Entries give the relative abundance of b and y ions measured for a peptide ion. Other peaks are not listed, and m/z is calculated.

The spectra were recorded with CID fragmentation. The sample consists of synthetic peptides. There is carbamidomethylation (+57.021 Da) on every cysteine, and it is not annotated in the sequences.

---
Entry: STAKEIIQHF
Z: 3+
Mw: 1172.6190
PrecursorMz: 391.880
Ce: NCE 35
mz: [166.086,189.087,272.648,303.145,315.676,329.190,372.219,431.204,457.758,493.277,504.777,517.262,544.288,630.346]
I: [27,8,4,2,2,2,5,14,3,45,100,2,14,9]
annotation: ["y1","b2","y4++","y2","b6++","y5++","b7++","y3","y7++","y8++","b9++","b5","y4","b6"]

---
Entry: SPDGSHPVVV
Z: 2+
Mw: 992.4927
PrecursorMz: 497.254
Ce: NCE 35
mz: [185.092,217.155,300.119,319.187,389.180,413.276,438.714,453.738,581.231,694.388,777.353,809.415,876.421]
I: [3,12,3,2,30,10,100,9,9,4,28,6,15]
annotation: ["b2","y2","b3","y6++","b8++","y4","b9++","y9++","b6","y7","b8","y8","b9"]

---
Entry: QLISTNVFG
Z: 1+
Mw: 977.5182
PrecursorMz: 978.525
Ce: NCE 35
mz: [537.267,543.314,624.299,756.425,850.467,903.493]
I: [3,11,12,13,3,100]
annotation: ["y5","b5","y6","b7","y8","b8"]

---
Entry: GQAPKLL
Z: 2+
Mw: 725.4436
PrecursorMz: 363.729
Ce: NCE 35
mz: [132.102,186.087,245.186,257.124,335.218,354.177,373.281,470.334,482.272,541.371,595.356]
I: [4,55,2,37,2,3,1,59,1,100,13]
annotation: ["y1","b2","y2","b3","y6++","b4","y3","y4","b5","y5","b6"]

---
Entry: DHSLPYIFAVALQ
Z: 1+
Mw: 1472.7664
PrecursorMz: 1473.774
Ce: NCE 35
mz: [713.325,826.409,973.478,1021.572,1044.515,1134.656,1143.583,1214.620,1327.704,1358.747]
I: [4,14,16,9,28,2,73,83,100,7]
annotation: ["b6","b7","b8","y9","b9","y10","b10","b11","b12","y12"]